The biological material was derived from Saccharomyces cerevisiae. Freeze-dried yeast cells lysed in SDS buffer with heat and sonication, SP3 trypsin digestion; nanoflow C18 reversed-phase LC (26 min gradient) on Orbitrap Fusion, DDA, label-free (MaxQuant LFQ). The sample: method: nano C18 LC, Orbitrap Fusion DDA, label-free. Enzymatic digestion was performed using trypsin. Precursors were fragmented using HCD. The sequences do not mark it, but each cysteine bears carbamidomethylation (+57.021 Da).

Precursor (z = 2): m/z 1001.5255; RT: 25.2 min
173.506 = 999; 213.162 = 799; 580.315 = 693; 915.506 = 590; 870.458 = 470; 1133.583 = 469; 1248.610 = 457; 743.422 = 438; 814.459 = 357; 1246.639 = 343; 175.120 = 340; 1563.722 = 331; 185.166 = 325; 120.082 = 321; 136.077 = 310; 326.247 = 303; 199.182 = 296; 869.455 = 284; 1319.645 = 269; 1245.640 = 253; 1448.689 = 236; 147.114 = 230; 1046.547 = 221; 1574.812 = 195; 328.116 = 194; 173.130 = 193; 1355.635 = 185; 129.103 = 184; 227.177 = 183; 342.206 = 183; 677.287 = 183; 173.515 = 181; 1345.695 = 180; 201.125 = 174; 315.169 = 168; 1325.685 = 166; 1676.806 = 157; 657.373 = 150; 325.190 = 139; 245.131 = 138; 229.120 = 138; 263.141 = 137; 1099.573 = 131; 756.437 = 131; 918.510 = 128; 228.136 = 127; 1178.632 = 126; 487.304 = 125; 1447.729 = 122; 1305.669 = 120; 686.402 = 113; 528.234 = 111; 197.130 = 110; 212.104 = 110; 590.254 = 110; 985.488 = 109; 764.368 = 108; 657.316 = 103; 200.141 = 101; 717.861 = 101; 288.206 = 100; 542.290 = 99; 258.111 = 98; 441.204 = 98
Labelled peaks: 175.120 (y1); 288.206 (y2); 487.304 (y4); 686.402 (y6); 743.422 (y7); 814.459 (y8); 915.506 (y9); 1046.547 (y10); 1133.583 (y11); 1248.610 (y12); 1319.645 (y13); 1448.689 (y14); 1563.722 (y15); 1676.806 (y16); 213.162 (b2); 326.247 (b3); 185.166 (a2); 342.206 (internal ILD)
Sequence: IVILDEADSMTAGAQQALR (0.99)
Modified residues: none; Molecular formula: C84H144N24O30S; Calculated monoisotopic mass: 2001.0201 Da; Explained intensity: 39%; Source protein: Replication factor C subunit 4 (RFC4, P40339); Position in protein: 110-128; Measured neutral mass: 2001.036 Da; Order taken from the database: I1-V2, A14-Q15, Q16-A17